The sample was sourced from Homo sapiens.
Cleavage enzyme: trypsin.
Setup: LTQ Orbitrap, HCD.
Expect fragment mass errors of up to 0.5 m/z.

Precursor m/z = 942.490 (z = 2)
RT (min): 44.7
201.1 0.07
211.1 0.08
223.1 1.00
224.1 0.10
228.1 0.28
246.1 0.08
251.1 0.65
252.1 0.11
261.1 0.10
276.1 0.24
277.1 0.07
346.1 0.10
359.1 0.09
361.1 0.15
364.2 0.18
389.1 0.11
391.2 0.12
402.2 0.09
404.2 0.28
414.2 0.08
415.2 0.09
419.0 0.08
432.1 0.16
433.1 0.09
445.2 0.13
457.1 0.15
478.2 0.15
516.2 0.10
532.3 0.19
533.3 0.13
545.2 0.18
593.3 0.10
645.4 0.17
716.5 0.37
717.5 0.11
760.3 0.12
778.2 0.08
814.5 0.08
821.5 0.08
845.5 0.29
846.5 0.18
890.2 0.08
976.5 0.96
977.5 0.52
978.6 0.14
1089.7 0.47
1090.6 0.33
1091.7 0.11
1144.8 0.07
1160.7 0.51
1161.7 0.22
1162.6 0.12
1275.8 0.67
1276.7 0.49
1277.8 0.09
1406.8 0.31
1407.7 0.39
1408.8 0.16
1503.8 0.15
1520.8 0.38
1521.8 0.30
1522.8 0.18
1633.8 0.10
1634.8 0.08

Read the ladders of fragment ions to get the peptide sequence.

Precursor neutral mass is 1882.965 Da (m/z 942.490, charge state 2+).

Stepping through the y ions from the C-terminus, beginning from water plus a proton (19.018):
y2 276.1: +257.1 = a mass that would fit A + W, or E + K/Q, or R + T
y3 404.2: +128.1 = K/Q
y4 532.3: +128.1 = K/Q
y5 645.4: +113.1 = L/I
y6 716.5: +71.1 = A
y7 845.5: +129.0 = E
y8 976.5: +131.0 = M
y9 1089.7: +113.2 = L/I
y10 1160.7: +71.0 = A
y11 1275.8: +115.1 = D
y12 1406.8: +131.0 = M
y13 1520.8: +114.0 = N
y14 1633.8: +113.0 = L/I
Interval from the last y ion to the full peptide (MH+): 250.2 = a mass that would fit C + F, or C + M(+15.99), or H + L/I, or S + Y

With a proton (1.007) as the starting point, the b ladder from the N-terminus reads:
b2 251.1: +250.1 = a mass that would fit C + F, or C + M(+15.99), or H + L/I, or S + Y
b3 364.2: +113.1 = L/I
b4 478.2: +114.0 = N

Together the steps give [250.1 Da]LNMDALMEAL(K/Q)(K/Q)[257.1 Da], with each open stretch written as its mass. Leu and Ile weigh the same, so both are written L.

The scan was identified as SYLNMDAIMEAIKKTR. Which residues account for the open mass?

SY accounts for the 250.1 gap (calc. 250.095).
TR accounts for the 257.1 gap (calc. 257.149).
Whole peptide: calculated 1882.964 Da, measured 1882.965.

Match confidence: 99%
Fragment matches: y2 276.1; y3 404.2; y4 532.3; y5 645.4; y6 716.5; y7 845.5; y8 976.5; y9 1089.7; y9^2 545.2; y10 1160.7; y11 1275.8; y12 1406.8; y13 1520.8; y14 1633.8; b2 251.1; b3 364.2; b4 478.2; y13-NH3 1503.8; y15-H2O^2 890.2; b3-H2O 346.1; b7-NH3 778.2; a2 223.1; y6 13C 717.5; y7 13C 846.5; y8 13C 977.5; y9 13C 1090.6; y10 13C 1161.7; y11 13C 1276.7; y13 13C 1521.8; y14 13C 1634.8